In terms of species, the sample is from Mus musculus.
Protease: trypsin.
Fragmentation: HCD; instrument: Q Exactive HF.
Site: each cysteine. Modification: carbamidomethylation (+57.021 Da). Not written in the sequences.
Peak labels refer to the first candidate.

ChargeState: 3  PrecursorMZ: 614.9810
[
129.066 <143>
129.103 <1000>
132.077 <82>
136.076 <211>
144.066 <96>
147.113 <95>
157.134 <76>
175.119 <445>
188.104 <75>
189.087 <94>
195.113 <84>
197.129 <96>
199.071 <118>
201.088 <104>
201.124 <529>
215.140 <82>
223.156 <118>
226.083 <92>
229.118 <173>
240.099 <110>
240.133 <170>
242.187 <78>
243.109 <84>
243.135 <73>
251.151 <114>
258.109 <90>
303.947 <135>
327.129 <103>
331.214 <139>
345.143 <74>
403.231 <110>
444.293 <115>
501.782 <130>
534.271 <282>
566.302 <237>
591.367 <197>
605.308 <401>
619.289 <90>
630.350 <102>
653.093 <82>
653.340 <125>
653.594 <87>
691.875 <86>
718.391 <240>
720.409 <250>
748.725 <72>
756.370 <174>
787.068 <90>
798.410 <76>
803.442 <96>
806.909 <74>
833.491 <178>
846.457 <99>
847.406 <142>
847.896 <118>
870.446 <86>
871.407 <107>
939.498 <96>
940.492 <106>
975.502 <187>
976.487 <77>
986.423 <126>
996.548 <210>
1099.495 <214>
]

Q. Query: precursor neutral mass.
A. M = (m/z − 1.00728) × 3 = 1841.921 Da.

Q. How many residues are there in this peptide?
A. Number of residues: 15.

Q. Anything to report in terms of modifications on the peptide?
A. No reportable modification.

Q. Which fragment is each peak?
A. y1+ +R (175.12), y3+ +VG (331.21), y4+ +L (444.29), y5+ +F (591.37), y6+ +E (720.41), y7+ +L (833.49), y8+ +Y (996.55), b2+ +NQ (243.11), b7+ (847.41), y11-H2O++ (691.88), b2-NH3+ (226.08), Imm-Y (136.08)

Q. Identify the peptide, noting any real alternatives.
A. NQEAFEKYLEFLVGR (90%)

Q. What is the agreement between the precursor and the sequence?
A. The theoretical m/z is 614.9843, which gives an error of -5.4 ppm.

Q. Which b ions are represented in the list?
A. b2 and b7.